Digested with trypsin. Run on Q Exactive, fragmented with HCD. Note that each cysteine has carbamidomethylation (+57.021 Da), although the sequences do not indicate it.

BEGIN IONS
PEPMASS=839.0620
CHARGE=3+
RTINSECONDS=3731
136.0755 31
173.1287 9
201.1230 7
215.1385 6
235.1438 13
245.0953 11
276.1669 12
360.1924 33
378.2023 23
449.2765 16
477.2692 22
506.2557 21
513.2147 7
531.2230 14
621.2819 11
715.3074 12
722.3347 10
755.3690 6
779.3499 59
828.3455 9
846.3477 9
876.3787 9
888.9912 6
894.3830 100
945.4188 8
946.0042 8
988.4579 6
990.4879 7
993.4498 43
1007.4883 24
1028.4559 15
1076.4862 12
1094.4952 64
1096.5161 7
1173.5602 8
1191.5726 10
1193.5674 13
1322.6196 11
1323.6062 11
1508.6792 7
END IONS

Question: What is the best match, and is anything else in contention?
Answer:
1. ITYVPM[+15.9949]TGGAPSMVTVDGTDTETR (0.99)

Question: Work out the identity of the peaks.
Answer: 894.3830 is y8 | 1094.4952 is y10 | 779.3499 is y7 | 993.4498 is y9 | 360.1924 is b3-H2O | 136.0755 is imm Y | 1007.4883 is b10 | 378.2023 is b3 | 477.2692 is b4 | 506.2557 is y4 | 449.2765 is a4 | 531.2230 is internal-PM[+15.9949]TGGA | 1193.5674 is y11 | 1076.4862 is y10-H2O | 276.1669 is y2 | 621.2819 is y5 | 1322.6196 is b13 | 245.0953 is internal-PM[+15.9949] | 1191.5726 is b12 | 722.3347 is y6 | 876.3787 is y8-H2O | 173.1287 is internal-VT-CO | 1173.5602 is b12-H2O | 201.1230 is internal-VT | 1508.6792 is y14 | 215.1385 is b2